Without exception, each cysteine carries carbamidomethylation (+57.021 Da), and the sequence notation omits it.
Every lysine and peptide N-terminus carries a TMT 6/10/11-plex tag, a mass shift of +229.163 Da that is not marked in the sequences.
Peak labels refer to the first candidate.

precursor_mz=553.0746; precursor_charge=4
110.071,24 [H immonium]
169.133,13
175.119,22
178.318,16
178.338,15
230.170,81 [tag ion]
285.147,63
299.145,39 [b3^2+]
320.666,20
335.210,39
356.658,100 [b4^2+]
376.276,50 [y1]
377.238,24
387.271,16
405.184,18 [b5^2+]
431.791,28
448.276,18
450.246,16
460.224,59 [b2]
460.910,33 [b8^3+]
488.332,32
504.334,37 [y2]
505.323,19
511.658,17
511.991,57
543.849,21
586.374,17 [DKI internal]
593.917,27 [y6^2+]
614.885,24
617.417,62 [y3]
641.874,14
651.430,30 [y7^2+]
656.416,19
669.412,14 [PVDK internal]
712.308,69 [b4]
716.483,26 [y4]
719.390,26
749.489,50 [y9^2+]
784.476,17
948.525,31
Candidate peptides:
1. DDHDPVDKIVLQK 0.99
Chemical formula: C90[13C]12H168N21[15N]3O29
Theoretical neutral mass: 2208.2723 Da
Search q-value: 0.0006
From protein: Heterogeneous nuclear ribonucleoproteins A2/B1 (HNRNPA2B1, P22626)
Order taken from the database: D1-D2

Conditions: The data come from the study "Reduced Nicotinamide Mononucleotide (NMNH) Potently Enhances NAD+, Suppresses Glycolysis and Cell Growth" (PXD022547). The sample derives from Homo sapiens. Sample conditions: material: cultured cells. Digestion enzyme: trypsin. Fragmentation: HCD; instrument: Orbitrap Fusion Lumos.